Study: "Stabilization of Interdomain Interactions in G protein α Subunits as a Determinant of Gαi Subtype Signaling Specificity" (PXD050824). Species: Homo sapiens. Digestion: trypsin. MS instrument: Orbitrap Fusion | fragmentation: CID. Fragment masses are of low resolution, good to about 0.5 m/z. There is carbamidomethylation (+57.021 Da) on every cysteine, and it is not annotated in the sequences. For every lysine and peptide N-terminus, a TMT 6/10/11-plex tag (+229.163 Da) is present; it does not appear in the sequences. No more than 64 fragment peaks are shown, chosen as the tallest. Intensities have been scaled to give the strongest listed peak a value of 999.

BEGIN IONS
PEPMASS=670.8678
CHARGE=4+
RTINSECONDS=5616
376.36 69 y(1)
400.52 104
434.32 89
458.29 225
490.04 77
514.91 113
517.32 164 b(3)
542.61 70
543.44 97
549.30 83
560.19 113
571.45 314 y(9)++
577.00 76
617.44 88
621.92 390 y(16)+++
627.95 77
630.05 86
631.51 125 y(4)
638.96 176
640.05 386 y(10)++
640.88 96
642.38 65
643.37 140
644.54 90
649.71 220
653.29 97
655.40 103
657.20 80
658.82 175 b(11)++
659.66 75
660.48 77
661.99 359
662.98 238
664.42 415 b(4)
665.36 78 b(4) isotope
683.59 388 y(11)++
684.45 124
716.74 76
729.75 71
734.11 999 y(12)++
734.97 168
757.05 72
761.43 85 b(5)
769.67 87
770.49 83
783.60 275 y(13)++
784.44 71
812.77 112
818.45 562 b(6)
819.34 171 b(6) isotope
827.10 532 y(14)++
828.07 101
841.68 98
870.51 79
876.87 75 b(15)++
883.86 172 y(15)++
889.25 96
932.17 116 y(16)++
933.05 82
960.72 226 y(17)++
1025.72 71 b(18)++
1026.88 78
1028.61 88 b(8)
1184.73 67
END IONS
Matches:
1. ASEFPGPLSVTSHGRPEAPGTK [99%]
Formula: C113[13C]8H192N30[15N]2O36 | Mass error: +1.3 ppm | Share of listed intensity explained: 56% | Backbone bonds with an ion: 14 of 21 | Source protein: Protein FAM171A1 (FAM171A1, Q5VUB5) | Position in protein: 370-391 | Organism: Homo sapiens | Order not shown by the fragments: A1-E3, G14-R15, P16-A18, P19-T21